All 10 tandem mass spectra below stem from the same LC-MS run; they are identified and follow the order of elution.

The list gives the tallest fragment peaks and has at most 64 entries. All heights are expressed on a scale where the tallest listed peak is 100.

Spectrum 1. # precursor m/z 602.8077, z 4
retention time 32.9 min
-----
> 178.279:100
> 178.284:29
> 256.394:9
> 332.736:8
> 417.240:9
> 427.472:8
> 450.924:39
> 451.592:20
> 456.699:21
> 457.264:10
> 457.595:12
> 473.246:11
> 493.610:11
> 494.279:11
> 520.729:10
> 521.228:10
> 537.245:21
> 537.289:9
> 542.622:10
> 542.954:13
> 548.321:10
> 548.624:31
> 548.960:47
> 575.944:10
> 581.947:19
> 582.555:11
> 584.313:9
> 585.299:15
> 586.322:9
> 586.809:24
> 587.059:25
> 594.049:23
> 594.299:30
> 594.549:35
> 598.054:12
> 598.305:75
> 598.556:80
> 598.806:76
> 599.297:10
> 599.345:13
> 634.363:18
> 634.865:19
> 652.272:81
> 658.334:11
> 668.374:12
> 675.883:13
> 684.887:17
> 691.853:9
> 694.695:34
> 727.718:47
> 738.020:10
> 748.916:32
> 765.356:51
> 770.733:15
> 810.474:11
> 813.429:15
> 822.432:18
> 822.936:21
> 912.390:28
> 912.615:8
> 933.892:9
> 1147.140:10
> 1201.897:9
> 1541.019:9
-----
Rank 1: KC[+71.0371]NALGKPVITATQM[+15.9949]LDSM[+15.9949]QR
Match probability: 90%
Close rivals: n/a
Assigned peaks: 537.245 -> y4; 652.272 -> y5 +D; 765.356 -> y6 +L; 912.390 -> y7 +M[+15.9949]; 456.699 -> y7++; 520.729 -> y8++ +Q; 658.334 -> b6; 548.321 -> b10++; 634.363 -> b12++ +TA; 684.887 -> b13++ +T; 748.916 -> b14++ +Q; 822.432 -> b15++ +M[+15.9949]; 548.624 -> b15+++; 586.322 -> b16+++ +L; 473.246 -> y4-CH4SO; 675.883 -> b13-H2O++; 813.429 -> b15-H2O++; 586.809 -> precursor-CH4SO++++; 598.305 -> precursor-H2O++++; 598.556 -> precursor-NH3++++; 521.228 -> y8++ 13C; 548.960 -> b15+++ 13C; 587.059 -> precursor-CH4SO++++ 13C; 598.806 -> precursor-NH3++++ 13C; 634.865 -> b12++ 13C; 822.936 -> b15++ 13C

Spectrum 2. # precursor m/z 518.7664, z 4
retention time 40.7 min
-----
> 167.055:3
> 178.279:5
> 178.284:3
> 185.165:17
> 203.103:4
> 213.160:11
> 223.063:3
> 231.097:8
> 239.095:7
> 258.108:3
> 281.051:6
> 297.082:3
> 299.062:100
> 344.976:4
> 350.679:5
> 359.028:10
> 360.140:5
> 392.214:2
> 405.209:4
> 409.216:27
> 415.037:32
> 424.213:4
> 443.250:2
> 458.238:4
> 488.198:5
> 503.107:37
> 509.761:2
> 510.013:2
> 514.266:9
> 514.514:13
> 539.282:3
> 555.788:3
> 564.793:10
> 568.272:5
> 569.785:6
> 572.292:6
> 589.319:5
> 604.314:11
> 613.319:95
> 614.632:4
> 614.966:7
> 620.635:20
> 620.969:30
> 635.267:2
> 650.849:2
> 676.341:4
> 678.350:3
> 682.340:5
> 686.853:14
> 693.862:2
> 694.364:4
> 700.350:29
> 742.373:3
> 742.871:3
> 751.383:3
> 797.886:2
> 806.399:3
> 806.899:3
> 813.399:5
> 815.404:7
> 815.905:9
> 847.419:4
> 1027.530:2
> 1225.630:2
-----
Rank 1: LVTEEQFPTTLHHFTGSK
Match probability: 99%
Close rivals: n/a
Assigned peaks: 392.214 -> y4; 539.282 -> y5 +F; 676.341 -> y6 +H; 813.399 -> y7 +H; 1027.530 -> y9 +TL; 514.266 -> y9++; 564.793 -> y10++ +T; 1225.630 -> y11 +P; 613.319 -> y11++; 409.216 -> y11+++; 686.853 -> y12++ +F; 458.238 -> y12+++; 815.404 -> y14++ +EQ; 620.635 -> y16+++ +TE; 213.160 -> b2 +LV; 443.250 -> b4 +TE; 572.292 -> b5 +E; 700.350 -> b6 +Q; 847.419 -> b7 +F; 555.788 -> y10-H2O++; 604.314 -> y11-H2O++; 742.373 -> y13-NH3++; 806.399 -> y14-H2O++; 682.340 -> b6-H2O; 185.165 -> a2; 514.514 -> precursor-NH3++++; 203.103 -> internal TT; 231.097 -> internal TE; 258.108 -> internal EQ; 360.140 -> internal TEE; 488.198 -> internal TEEQ; 620.969 -> y16+++ 13C; 742.871 -> y13-NH3++ 13C; 806.899 -> y14-H2O++ 13C; 815.905 -> y14++ 13C

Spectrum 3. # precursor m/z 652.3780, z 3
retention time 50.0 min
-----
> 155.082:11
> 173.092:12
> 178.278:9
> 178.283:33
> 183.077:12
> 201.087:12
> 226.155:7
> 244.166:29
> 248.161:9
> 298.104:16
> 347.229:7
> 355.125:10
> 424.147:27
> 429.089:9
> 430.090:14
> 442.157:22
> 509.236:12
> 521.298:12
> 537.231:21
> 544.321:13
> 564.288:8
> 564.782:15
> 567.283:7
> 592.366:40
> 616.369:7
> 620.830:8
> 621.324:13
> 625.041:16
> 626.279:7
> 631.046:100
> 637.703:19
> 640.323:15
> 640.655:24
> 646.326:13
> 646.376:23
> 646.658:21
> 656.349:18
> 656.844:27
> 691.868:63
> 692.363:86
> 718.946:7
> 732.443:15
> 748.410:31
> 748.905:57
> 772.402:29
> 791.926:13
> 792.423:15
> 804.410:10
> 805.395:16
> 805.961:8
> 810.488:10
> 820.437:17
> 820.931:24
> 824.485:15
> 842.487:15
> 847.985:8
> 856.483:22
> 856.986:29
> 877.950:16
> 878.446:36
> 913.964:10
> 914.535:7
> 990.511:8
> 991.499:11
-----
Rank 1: MLLREEIRPLVIM[Oxidation]TPK
Match probability: 90%
Close rivals: n/a
Assigned peaks: 244.166 -> y2 +PK; 914.535 -> y8; 592.366 -> y10++ +IR; 772.402 -> b6; 521.298 -> b8++ +IR; 732.443 -> b12++; 805.961 -> b13++ +M[Oxidation]; 856.483 -> b14++ +T; 226.155 -> y2-H2O; 631.046 -> precursor-CH4SO+++; 646.376 -> precursor-H2O+++; 856.986 -> b14++ 13C

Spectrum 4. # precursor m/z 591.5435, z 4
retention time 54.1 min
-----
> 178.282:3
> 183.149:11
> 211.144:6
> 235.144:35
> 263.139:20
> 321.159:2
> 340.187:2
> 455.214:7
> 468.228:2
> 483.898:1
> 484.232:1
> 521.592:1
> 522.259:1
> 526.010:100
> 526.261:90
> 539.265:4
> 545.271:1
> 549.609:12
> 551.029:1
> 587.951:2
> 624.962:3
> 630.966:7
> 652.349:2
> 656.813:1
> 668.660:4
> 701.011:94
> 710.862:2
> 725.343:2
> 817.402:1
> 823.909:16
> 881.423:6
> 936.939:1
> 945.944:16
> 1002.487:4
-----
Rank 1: YVPIEDPEAFREQHLAFC[+71.0371]K
Match probability: 90%
Close rivals: n/a
Assigned peaks: 321.159 -> y2 +C[+71.0371]K; 468.228 -> y3 +F; 539.265 -> y4 +A; 652.349 -> y5 +L; 710.862 -> y11++; 823.909 -> y13++ +PE; 549.609 -> y13+++; 881.423 -> y14++ +D; 587.951 -> y14+++; 945.944 -> y15++ +E; 630.966 -> y15+++; 1002.487 -> y16++ +I; 668.660 -> y16+++; 701.011 -> y17+++ +P; 526.010 -> y17++++; 263.139 -> b2 +YV; 936.939 -> y15-H2O++; 235.144 -> a2; 183.149 -> internal PI-CO; 211.144 -> internal PI; 340.187 -> internal PIE; 455.214 -> internal PIED; 526.261 -> y17++++ 13C

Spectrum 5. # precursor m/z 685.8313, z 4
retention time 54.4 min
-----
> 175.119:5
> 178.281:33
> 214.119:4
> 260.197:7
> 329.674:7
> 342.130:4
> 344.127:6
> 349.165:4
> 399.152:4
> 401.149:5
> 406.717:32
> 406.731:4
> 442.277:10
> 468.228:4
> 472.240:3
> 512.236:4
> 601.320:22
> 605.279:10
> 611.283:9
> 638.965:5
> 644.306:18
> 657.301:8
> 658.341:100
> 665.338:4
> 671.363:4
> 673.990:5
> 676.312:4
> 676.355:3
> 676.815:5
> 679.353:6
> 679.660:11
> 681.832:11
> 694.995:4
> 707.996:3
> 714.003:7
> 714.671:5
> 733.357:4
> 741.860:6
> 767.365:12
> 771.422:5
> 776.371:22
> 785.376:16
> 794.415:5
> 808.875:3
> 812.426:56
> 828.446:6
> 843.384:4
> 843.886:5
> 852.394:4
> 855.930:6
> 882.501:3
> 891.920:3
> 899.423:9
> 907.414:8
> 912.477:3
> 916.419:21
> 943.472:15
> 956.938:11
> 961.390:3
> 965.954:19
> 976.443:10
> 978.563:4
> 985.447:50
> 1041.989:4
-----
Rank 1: EYNGQYHVLHGAISPMDGIGPEDIK
Match probability: 90%
Close rivals: n/a
Assigned peaks: 260.197 -> y2 +IK; 601.320 -> y5 +PED; 658.341 -> y6 +G; 329.674 -> y6++; 771.422 -> y7 +I; 828.446 -> y8 +G; 943.472 -> y9 +D; 472.240 -> y9++; 741.860 -> b13++; 785.376 -> b14++ +S; 899.423 -> b16++ +PM; 956.938 -> b17++ +D; 985.447 -> b18++ +G; 657.301 -> b18+++; 1041.989 -> b19++ +I; 694.995 -> b19+++; 714.003 -> b20+++ +G; 676.312 -> b12-H2O++; 776.371 -> b14-H2O++; 976.443 -> b18-H2O++; 342.130 -> internal PED; 344.127 -> internal PMD; 399.152 -> internal GPED; 401.149 -> internal PMDG; 676.815 -> b12-H2O++ 13C

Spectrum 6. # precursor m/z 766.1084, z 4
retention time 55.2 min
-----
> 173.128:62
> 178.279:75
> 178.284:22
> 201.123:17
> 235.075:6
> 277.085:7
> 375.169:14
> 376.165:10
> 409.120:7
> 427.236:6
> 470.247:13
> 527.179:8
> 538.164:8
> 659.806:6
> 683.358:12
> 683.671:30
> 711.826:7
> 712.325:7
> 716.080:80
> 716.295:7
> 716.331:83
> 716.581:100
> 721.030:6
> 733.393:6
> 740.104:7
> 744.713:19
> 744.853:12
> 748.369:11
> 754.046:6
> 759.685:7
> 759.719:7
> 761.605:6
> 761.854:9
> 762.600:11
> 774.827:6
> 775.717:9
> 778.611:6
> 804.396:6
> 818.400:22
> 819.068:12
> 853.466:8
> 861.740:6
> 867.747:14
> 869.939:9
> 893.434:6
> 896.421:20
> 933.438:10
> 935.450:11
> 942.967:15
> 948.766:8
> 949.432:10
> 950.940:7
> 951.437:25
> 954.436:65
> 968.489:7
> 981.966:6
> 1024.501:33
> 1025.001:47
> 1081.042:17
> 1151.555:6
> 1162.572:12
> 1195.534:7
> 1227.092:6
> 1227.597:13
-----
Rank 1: SIC[+71.0371]SM[+15.9949]EYIYFSRPDSNIDGINVHSAR
Match probability: 90%
Close rivals: n/a
Assigned peaks: 470.247 -> y4; 683.358 -> y6 +NV; 853.466 -> y8 +GI; 427.236 -> y8++; 968.489 -> y9 +D; 942.967 -> y17++; 1024.501 -> y18++ +Y; 1081.042 -> y19++ +I; 721.030 -> y19+++; 1162.572 -> y20++ +Y; 1227.092 -> y21++ +E; 818.400 -> y21+++; 896.421 -> y23+++ +SM[+15.9949]; 954.436 -> y24+++ +C[+71.0371]; 716.080 -> y24++++; 201.123 -> b2 +SI; 375.169 -> b3 +C[+71.0371]; 173.128 -> a2; 761.605 -> precursor-H2O++++; 761.854 -> precursor-NH3++++; 409.120 -> internal C[+71.0371]SM[+15.9949]; 527.179 -> internal SM[+15.9949]EY; 538.164 -> internal C[+71.0371]SM[+15.9949]E; 716.331 -> y24++++ 13C; 716.581 -> y24++++ 13C2; 1025.001 -> y18++ 13C; 1227.597 -> y21++ 13C

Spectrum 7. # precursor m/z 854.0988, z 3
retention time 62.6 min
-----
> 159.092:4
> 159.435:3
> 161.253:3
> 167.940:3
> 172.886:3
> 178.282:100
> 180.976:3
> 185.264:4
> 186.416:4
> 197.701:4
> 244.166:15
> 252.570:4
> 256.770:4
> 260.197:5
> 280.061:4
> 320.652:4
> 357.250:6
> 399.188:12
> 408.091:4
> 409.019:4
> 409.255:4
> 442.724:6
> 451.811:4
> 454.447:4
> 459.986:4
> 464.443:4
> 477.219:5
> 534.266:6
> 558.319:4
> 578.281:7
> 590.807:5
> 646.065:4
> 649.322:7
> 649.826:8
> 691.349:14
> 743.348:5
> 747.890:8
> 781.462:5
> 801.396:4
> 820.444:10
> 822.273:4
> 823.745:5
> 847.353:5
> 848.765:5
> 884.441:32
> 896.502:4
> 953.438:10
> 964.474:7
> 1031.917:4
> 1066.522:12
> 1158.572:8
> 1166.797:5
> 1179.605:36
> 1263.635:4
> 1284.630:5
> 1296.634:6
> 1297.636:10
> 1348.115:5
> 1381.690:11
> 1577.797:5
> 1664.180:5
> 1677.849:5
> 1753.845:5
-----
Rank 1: IREEDYFLIPTAEVPITNM[Oxidation]HR
Match probability: 90%
Close rivals: n/a
Assigned peaks: 884.441 -> y7; 442.724 -> y7++; 1284.630 -> y11; 1381.690 -> y12 +P; 691.349 -> y12++; 747.890 -> y13++ +I; 953.438 -> b7; 477.219 -> b7++; 1066.522 -> b8 +L; 1179.605 -> b9 +I; 1577.797 -> b13; 820.444 -> y7-CH4SO; 399.188 -> internal PTAE

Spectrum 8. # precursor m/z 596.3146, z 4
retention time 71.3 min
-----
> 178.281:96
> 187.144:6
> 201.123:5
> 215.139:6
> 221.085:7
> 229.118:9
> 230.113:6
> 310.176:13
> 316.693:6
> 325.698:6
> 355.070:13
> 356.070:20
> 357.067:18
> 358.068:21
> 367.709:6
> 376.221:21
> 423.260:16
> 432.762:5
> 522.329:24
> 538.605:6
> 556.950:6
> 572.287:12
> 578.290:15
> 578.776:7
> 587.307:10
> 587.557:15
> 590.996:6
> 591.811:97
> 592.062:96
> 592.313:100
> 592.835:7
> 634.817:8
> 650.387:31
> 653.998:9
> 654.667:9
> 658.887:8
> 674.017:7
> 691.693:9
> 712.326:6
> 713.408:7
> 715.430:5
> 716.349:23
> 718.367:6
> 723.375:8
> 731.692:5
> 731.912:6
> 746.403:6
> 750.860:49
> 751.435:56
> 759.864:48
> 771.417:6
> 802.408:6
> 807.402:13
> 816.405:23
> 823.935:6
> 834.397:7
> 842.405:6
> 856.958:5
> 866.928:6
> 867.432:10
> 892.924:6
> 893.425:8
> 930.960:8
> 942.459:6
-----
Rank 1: SEKFDNLPHSIYSLTQVLYK
Match probability: 90%
Close rivals: n/a
Assigned peaks: 310.176 -> y2 +YK; 423.260 -> y3 +L; 522.329 -> y4 +V; 650.387 -> y5 +Q; 325.698 -> y5++; 751.435 -> y6 +T; 376.221 -> y6++; 432.762 -> y7++ +L; 834.397 -> b7; 634.817 -> b11++; 716.349 -> b12++ +Y; 759.864 -> b13++ +S; 816.405 -> b14++ +L; 866.928 -> b15++ +T; 578.290 -> b15+++; 930.960 -> b16++ +Q; 653.998 -> b17+++ +V; 691.693 -> b18+++ +L; 367.709 -> y6-NH3++; 750.860 -> b13-H2O++; 807.402 -> b14-H2O++; 591.811 -> precursor-H2O++++; 592.062 -> precursor-NH3++++; 187.144 -> internal LT-CO; 201.123 -> internal SI; 215.139 -> internal LT; 230.113 -> internal TQ; 592.313 -> precursor-NH3++++ 13C; 867.432 -> b15++ 13C

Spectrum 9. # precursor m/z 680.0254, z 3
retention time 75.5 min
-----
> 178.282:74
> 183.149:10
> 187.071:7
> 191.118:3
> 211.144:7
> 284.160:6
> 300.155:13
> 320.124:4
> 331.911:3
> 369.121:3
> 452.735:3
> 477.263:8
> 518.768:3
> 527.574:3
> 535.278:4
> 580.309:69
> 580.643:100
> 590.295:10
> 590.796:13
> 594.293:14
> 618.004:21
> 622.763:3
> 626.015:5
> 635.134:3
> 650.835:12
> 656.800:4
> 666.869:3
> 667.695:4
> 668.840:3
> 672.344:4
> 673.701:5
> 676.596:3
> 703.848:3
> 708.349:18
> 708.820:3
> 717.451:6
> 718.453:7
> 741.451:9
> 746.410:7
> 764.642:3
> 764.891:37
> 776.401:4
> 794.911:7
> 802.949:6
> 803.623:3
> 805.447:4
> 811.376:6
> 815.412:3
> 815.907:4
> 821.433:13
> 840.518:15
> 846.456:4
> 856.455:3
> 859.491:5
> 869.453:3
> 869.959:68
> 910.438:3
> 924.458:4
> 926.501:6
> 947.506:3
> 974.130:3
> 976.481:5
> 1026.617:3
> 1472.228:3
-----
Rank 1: GELPILDLPADFERPAER
Match probability: 90%
Close rivals: n/a
Assigned peaks: 452.735 -> y7++; 594.293 -> y10++ +PAD; 650.835 -> y11++ +L; 708.349 -> y12++ +D; 764.891 -> y13++ +L; 821.433 -> y14++ +I; 869.959 -> y15++ +P; 580.309 -> y15+++; 926.501 -> y16++ +L; 618.004 -> y16+++; 187.071 -> b2 +GE; 300.155 -> b3 +L; 580.643 -> y15+++ 13C

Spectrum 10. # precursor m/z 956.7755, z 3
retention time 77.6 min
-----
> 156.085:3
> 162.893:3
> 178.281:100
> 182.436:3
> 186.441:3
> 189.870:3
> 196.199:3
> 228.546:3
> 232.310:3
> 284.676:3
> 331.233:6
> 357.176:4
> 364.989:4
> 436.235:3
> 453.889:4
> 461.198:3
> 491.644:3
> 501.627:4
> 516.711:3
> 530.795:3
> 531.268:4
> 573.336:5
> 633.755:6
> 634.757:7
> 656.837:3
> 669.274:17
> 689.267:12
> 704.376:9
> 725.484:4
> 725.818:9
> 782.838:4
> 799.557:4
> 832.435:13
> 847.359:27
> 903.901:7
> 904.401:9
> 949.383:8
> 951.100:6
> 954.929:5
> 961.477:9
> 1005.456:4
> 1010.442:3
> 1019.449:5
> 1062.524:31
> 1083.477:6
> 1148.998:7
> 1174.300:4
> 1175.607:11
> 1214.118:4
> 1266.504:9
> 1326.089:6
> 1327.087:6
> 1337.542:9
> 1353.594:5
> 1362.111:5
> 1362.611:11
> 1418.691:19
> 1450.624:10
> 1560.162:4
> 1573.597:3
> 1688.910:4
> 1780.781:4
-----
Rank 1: C[+71.0371]RNDEPYTTDAINEITEQMNQLAK
Match probability: 90%
Close rivals: n/a
Assigned peaks: 331.233 -> y3 +LAK; 573.336 -> y5 +NQ; 704.376 -> y6 +M; 832.435 -> y7 +Q; 961.477 -> y8 +E; 1062.524 -> y9 +T; 1175.607 -> y10 +I; 1418.691 -> y12 +NE; 689.267 -> b5; 949.383 -> b7 +PY; 1266.504 -> b10 +TTD; 633.755 -> b10++; 1337.542 -> b11 +A; 669.274 -> b11++; 1450.624 -> b12 +I; 725.818 -> b12++; 782.838 -> b13++ +N; 847.359 -> b14++ +E; 903.901 -> b15++ +I; 1326.089 -> b22++; 516.711 -> b8-H2O++; 1010.442 -> b17-NH3++; 951.100 -> precursor-NH3+++; 357.176 -> internal INE; 904.401 -> b15++ 13C

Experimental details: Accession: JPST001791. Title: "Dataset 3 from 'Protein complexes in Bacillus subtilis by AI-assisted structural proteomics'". The analysed material came from Bacillus subtilis subsp. subtilis str. 168. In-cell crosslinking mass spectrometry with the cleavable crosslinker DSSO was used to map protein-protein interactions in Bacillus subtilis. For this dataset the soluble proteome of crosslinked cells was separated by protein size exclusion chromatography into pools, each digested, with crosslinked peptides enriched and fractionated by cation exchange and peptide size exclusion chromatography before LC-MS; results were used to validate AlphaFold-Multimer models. Cells crosslinked in suspension with DSSO, lysed; soluble proteome fractionated by protein SEC into pools; tryptic digestion; crosslinked peptides enriched by SCX and separated by peptide SEC; Orbitrap Fusion Lumos or Q Exactive HF LC-MS/MS. Conditions of this sample: strain: 168; material: cells, soluble proteome; treatment: in-cell crosslinking with DSSO; extract: crosslinked peptides enriched by cation exchange and size exclusion chromatography. The protein sample was treated with trypsin for digestion. Instrument used: Orbitrap Fusion Lumos.